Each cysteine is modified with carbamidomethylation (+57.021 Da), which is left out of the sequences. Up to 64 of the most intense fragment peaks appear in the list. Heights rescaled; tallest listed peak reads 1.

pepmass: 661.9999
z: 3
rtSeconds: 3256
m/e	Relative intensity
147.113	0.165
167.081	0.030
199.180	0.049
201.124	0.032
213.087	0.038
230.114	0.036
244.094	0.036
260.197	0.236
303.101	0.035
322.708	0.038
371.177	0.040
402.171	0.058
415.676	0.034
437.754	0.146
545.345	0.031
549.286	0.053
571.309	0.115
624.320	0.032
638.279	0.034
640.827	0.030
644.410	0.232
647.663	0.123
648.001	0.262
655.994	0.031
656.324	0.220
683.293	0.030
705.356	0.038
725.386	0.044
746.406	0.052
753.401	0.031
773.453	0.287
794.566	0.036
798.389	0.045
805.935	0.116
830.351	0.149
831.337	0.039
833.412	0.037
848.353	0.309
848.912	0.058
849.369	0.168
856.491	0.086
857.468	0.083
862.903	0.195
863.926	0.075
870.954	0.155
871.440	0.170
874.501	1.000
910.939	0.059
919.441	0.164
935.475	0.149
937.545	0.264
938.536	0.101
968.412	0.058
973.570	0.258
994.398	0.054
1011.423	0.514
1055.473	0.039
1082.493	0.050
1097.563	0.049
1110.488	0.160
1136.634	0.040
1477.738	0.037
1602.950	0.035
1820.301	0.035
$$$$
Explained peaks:
147.113  y1
201.124  internal-VT
244.094  b2
260.197  y2
322.708  y5(2+)
415.676  b7-H2O(2+)
437.754  y7(2+)
545.345  y4
644.410  y5
655.994  prec-H2O(3+)
656.324  prec-NH3(3+)
773.453  y6
830.351  b7-H2O
831.337  b7-NH3
848.353  b7
856.491  y7-H2O
857.468  y7-NH3
862.903  b14(2+)
870.954  y14(2+)
874.501  y7
919.441  b15(2+)
935.475  y15(2+)
973.570  y8
994.398  b8-NH3
1011.423  b8
1082.493  a9
1110.488  b9
1136.634  y9
What it could be:
1) (carb)-AEMERSTYVTEVRELK (0.99)
Modifications: carbamylation on the N-terminus | Elemental formula: C83H138N24O30S | Precursor mass error: +2.4 ppm | Bonds covered: 10 of 15 | Protein: Kinectin (KTN1, Q86UP2) | Location: 1216-1231 | Species: Homo sapiens | Observed mass: 1982.978 Da | Order taken from the database: M3-T7, R13-E14

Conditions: Sample from Homo sapiens. Recorded for this sample: strain: U2OS; treatment: hydroxyurea; time: 2 h; extract: His10-SUMO-2 conjugate purification (denaturing). Peptides were generated by digestion with trypsin. Fragmentation was done with HCD.